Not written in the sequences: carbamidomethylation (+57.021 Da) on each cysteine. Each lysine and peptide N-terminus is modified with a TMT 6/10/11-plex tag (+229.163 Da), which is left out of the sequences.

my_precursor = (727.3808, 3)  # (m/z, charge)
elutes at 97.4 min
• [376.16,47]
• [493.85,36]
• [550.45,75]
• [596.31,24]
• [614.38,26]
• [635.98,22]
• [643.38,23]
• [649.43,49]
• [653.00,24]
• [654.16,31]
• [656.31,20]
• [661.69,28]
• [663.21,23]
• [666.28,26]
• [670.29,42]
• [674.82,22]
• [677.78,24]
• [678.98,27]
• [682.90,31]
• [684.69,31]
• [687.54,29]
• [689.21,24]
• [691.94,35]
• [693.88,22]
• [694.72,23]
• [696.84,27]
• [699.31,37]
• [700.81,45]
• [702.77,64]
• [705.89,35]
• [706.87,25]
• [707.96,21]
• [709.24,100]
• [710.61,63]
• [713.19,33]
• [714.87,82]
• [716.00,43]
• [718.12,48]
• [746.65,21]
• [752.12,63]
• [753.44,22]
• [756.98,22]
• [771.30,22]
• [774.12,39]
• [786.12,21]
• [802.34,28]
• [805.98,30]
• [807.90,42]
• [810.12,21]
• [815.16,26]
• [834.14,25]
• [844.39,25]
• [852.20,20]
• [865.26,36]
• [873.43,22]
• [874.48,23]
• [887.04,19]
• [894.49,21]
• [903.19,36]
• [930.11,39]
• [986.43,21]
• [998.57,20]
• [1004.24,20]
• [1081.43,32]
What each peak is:
mz,ion
752.12,y6
865.26,y7 +I
1081.43,y9 +SE
654.16,y11^2 +LI
873.43,b6
986.43,b7 +L
550.45,b8^2 +I
714.87,b11^2 +SEI
894.49,b14^2 +DED
930.11,b15^2 +A
649.43,b10-18^2
Candidates: {"IDLTSNLISEIDEDAFR": "good, 90%"}
Modifications: only the fixed ones
Elemental formula: C92[13C]4H155N22[15N]O34
Precursor mass error: -0.3 ppm
Order not shown by the fragments: I1-N6, S9-E10, D12-D14, F16-R17

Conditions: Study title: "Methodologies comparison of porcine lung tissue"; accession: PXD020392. The sample was obtained from Sus scrofa domesticus. Sample conditions: material: lung tissue; tmt mix: control and hydrogen sulfide inhalation lung samples; fraction: fraction 4. For digestion, trypsin was used. Acquired on Orbitrap Fusion Lumos with CID. The fragment scans are low resolution (about ±0.5 m/z).